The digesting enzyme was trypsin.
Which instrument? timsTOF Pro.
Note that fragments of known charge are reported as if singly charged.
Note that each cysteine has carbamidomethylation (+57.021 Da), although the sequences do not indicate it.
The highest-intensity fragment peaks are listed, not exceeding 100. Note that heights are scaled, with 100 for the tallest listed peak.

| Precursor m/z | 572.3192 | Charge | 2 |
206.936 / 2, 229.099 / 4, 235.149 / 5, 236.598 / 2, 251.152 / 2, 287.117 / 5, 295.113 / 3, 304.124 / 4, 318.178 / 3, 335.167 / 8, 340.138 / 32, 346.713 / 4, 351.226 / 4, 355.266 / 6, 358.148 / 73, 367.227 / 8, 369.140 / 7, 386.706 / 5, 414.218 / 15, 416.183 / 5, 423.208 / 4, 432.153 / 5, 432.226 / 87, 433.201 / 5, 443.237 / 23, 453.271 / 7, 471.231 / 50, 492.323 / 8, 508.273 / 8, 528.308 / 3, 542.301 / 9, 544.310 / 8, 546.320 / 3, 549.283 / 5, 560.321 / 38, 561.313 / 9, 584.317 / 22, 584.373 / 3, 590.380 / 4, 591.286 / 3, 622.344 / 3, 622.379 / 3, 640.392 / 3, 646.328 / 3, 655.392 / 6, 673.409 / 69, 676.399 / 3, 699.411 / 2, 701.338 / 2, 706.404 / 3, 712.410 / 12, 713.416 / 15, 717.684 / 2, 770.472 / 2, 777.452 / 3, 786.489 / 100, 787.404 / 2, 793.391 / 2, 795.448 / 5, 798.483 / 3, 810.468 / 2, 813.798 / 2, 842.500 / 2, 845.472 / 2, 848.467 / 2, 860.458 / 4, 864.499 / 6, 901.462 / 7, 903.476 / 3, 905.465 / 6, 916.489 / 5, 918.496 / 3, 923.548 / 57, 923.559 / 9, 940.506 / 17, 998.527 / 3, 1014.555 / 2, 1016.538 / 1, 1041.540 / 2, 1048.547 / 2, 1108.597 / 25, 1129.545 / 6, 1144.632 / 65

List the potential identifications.
GYHLLKPMGK (99%)

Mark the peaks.
* 432.226 = y_4
* 560.321 = y_5
* 673.409 = y_6
* 786.489 = y_7
* 923.548 = y_8
* 358.148 = b_3
* 471.231 = b_4
* 584.317 = b_5
* 712.410 = b_6
* 940.506 = b_8
* 414.218 = y_4-H2O
* 340.138 = b_3-H2O
* 443.237 = a_4
* 229.099 = int. PM
* 251.152 = int. HL

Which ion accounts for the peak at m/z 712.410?
Peak m/z 712.410 -> b_6: the first 6 residues (GYHLLK), charge 1+.

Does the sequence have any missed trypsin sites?
None were missed.

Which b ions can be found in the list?
b3, b4, b5, b6 and b8.